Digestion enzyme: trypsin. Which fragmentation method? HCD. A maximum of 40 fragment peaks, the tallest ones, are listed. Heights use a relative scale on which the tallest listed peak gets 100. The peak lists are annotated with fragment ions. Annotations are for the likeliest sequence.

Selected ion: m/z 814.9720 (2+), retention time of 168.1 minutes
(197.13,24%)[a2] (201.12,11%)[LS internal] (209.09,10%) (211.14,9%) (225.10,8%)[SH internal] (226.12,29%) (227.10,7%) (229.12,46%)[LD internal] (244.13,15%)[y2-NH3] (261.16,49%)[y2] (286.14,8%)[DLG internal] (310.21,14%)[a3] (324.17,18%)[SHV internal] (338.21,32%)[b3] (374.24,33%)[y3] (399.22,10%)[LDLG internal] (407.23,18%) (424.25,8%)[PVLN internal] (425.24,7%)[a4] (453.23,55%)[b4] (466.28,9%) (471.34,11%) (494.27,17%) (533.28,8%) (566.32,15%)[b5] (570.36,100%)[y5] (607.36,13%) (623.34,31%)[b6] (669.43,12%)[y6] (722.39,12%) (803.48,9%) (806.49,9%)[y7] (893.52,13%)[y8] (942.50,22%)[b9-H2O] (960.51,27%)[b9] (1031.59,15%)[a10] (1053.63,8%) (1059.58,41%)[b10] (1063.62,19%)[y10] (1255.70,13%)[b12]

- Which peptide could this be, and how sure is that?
  [-17.0265]-QILDLGLSHVPVLNK
ID confidence: confident

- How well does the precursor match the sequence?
  That is an error of -0.2 ppm, since the calculated m/z is 814.9721.